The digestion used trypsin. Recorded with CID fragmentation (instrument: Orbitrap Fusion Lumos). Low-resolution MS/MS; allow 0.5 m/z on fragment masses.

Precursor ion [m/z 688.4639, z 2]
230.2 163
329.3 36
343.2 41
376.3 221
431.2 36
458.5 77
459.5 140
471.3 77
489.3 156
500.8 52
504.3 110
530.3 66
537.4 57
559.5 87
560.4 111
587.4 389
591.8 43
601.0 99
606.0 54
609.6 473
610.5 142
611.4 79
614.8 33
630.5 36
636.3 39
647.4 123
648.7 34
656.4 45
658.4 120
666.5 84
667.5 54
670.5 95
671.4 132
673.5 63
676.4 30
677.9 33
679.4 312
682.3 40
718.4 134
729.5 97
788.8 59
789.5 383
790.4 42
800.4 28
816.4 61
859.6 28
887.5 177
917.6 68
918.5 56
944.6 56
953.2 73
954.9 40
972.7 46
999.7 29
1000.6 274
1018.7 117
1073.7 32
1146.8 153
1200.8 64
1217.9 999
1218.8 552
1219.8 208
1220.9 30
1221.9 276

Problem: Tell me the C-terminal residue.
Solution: The residue is lysine (K).

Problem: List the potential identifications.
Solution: [TMT6plex]-K[TMT6plex]AASALK[TMT6plex]
Conf.: 0.99

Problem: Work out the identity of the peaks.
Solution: 587.4 [b1]; 789.5 [y6]; 679.4 [precursor-H2O^2]; 1000.6 [b6]; 376.3 [y1]; 887.5 [b5]; 489.3 [y2]; 718.4 [y5]; 647.4 [y4]; 658.4 [b2]; 560.4 [y3]; 729.5 [b3]; 559.5 [a1]; 471.3 [y2-H2O]; 816.4 [b4]; 972.7 [a6]; 790.4 [y6 13C]; 630.5 [a2]; 859.6 [a5]

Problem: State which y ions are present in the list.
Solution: y1, y2, y3, y4, y5 and y6.

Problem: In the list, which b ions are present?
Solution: b1, b2, b3, b4, b5 and b6.